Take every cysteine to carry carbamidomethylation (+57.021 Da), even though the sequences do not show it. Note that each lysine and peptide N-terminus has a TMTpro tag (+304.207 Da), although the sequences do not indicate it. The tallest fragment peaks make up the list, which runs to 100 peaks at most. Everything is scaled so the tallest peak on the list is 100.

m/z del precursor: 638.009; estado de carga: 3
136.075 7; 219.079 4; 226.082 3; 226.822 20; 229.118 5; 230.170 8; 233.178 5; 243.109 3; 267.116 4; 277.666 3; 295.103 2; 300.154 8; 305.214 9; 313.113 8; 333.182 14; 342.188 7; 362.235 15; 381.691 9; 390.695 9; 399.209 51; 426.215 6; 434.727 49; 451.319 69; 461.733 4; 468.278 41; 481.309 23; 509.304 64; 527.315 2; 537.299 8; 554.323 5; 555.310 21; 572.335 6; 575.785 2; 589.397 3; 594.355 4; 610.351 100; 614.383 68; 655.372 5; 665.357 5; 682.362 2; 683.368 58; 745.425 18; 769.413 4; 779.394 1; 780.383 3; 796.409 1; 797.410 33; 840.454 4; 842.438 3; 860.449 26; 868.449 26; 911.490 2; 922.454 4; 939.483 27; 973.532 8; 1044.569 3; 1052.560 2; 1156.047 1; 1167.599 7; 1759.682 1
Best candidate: YSQNAALDMYK
Assignment confidence: very high
Mods: only the fixed ones
Calculated mass: 1911.0057 Da
Share of listed intensity explained: 53%
Cleavages seen: 10 of 10
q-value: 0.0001
Fragment assignments:
mz,ion
136.075,immonium Y
229.118,internal-LD
243.109,internal-QN
300.154,internal-ALD
305.214,whole tag
451.319,y1+
468.278,b1+
527.315,a2+
537.299,b2-H2O+
555.310,b2+
614.383,y2+
655.372,a3+
665.357,b3-H2O+
683.368,b3+
745.425,y3+
769.413,a4+
779.394,b4-H2O+
780.383,b4-NH3+
797.410,b4+
840.454,a5+
842.438,y4-H2O+
860.449,y4+
868.449,b5+
911.490,a6+
922.454,b6-NH3+
939.483,b6+
973.532,y5+
1044.569,y6+
1052.560,b7+
1167.599,b8+

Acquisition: Digested with trypsin. Data were collected on Orbitrap Fusion Lumos.